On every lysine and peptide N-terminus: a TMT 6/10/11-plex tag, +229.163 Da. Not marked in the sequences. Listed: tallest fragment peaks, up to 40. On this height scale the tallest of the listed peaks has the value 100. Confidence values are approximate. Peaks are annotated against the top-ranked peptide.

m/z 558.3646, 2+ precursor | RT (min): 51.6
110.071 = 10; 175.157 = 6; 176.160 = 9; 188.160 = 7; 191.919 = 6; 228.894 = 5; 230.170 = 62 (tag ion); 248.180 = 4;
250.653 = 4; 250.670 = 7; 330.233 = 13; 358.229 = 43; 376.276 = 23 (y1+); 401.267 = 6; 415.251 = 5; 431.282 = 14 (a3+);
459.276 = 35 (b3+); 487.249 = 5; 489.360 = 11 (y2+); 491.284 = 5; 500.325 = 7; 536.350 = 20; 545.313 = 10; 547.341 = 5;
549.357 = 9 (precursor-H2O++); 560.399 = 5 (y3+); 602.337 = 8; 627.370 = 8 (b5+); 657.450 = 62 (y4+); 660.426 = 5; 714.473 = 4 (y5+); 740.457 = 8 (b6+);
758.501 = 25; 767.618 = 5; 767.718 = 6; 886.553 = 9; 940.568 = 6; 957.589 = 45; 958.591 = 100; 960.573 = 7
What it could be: {"ATGPALK": "confident, 98%"}
PTMs: only the fixed ones; Chemical formula: C45[13C]8H92N10[15N]2O13; Precursor mass error: +2.7 ppm; Explained intensity: 38%; Cleavages seen: 5 of 6; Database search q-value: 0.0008; Precursor neutral mass: 1114.715 Da; Stretches of unproven order: A1-T2

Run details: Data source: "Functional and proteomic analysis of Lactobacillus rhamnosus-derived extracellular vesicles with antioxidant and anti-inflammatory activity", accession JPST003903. The sample was obtained from Lacticaseibacillus rhamnosus. The study compares the proteomes of naturally secreted extracellular vesicles (EVs) and artificially generated cell-derived vesicles (CDVs) from a water kefir isolate of Lactobacillus rhamnosus. The vesicle types were also compared in antioxidant and anti-inflammatory cell assays. Six samples were TMT 6-plex labelled and pooled into one LC-MS/MS run. Recorded for this sample: strain: BS-Pro-8 (KCTC 15876BP); material: bacterial vesicles (extracellular vesicles and cell-derived vesicles, pooled); method: TMT 6-plex, nano-LC C18, Orbitrap Exploris 480; tmt channels: extracellular vesicles and cell-derived vesicles. Peptides were generated by digestion with trypsin. Fragmented by HCD.